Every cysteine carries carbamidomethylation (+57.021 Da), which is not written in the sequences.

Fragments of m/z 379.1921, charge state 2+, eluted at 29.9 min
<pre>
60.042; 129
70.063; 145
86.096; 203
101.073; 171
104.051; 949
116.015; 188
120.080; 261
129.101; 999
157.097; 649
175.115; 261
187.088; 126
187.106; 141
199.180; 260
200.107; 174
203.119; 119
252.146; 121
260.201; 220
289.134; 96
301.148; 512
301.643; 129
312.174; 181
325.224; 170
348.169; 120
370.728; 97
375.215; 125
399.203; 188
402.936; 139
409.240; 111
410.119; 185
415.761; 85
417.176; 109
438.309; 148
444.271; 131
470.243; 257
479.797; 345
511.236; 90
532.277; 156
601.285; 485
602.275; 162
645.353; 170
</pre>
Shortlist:
* GVMASHR (prob. 95%)
Modified residues: none; Elemental formula: C30H52N12O9S; Share of listed intensity explained: 48%; Bond coverage: 5 of 6; Precursor neutral mass: 756.370 Da; Specificity: one end was not made by the enzyme; Residues the ladder does not order: G1-V2
Fragment assignments:
mz,ion
104.051,imm M
129.101,a2+
157.097,b2+
175.115,y1+
301.148,y5++
312.174,y2+
399.203,y3+
470.243,y4+
601.285,y5+

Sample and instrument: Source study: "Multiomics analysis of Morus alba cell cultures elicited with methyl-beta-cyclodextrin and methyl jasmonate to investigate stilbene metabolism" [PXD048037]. Origin (species): Morus alba. Sample conditions: material: suspension culture cells; extract: total protein, phenol extraction, tryptic digest. Proteolytic enzyme: trypsin. Instrument: 6550 iFunnel Q-TOF LC/MS, CID.